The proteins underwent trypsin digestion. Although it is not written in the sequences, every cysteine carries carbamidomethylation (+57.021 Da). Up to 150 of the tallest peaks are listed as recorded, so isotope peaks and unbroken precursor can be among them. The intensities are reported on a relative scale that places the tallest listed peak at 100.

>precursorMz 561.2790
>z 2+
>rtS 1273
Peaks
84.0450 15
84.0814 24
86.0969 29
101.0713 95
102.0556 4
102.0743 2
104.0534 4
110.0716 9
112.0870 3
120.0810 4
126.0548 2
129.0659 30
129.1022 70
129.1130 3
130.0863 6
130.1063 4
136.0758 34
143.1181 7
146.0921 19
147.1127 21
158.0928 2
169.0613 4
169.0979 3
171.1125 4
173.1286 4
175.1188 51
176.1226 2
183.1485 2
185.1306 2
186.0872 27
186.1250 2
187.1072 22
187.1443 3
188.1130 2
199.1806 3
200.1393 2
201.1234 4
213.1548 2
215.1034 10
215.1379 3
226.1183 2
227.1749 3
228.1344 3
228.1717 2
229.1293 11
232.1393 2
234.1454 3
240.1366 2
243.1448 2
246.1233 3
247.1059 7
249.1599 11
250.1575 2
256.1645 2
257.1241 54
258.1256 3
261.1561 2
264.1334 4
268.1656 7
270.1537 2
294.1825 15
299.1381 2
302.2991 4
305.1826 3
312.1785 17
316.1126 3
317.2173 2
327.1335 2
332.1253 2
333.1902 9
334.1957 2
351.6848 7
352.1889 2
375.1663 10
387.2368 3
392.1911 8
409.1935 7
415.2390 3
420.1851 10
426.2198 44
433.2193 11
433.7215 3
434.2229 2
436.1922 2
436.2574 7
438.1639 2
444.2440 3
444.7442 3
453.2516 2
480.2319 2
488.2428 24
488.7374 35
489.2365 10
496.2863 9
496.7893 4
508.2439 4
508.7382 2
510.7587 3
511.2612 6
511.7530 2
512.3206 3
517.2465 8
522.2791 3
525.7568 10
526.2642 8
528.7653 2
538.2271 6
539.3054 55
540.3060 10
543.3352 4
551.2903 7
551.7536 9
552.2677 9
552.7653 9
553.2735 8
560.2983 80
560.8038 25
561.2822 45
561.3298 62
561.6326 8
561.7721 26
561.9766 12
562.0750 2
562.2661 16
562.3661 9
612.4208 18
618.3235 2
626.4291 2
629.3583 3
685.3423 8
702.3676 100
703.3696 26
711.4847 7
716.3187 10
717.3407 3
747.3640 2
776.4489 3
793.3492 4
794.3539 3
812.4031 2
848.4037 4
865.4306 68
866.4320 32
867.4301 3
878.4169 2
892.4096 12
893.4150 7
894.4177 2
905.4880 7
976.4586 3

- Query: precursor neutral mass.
  The neutral mass is 1120.543 Da, from (m/z − 1.00728) × 2.

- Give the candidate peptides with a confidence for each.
  AGQYYINHR - very strong

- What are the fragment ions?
  Q-NH3 immonium 84.05, L/I immonium 86.10, a2 101.07, a2 isotope 102.07, H immonium 110.07, R-NH3 immonium 112.09, b2 129.07, R immonium 129.11, Y immonium 136.08, y1-NH3 158.09, y1 175.12, y1 isotope 176.12, internal-GQ 186.09, internal-IN-CO 200.14, internal-IN 228.13, a3 229.13, b3 257.12, b3 isotope 258.13, y4(2+) 270.15, internal-YY-CO 299.14, y2 312.18, internal-YY 327.13, y5(2+) 351.68, y5(2+) isotope 352.19, a4 392.19, y3-NH3 409.19, b4 420.19, y3 426.22, y6(2+) 433.22, y6(2+) isotope 433.72, y6(2+) 2nd isotope 434.22, y7-NH3(2+) 488.74, y7-NH3(2+) isotope 489.24, y8-NH3(2+) 517.25, y4-NH3 522.28, y8(2+) 525.76, y4 539.31, y4 isotope 540.31, precursor-H2O(2+) 552.27, precursor-H2O(2+) isotope 552.77, y5-NH3 685.34, y5 702.37, y5 isotope 703.37, b7-NH3 793.35, b7-NH3 isotope 794.35, y6-NH3 848.40, y6 865.43, y6 isotope 866.43, y6 2nd isotope 867.43, y7-NH3 976.46

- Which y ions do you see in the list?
  y1, y2, y3, y4, y5, y6 and y8.

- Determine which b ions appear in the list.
  b2, b3 and b4.

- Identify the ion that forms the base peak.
  The annotation at m/z 702.3676 is y5, which stands for the last 5 residues (YINHR), charge 1+.

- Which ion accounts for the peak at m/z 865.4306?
  m/z 865.4306 corresponds to y6, i.e. the last 6 residues (YYINHR), charge 1+.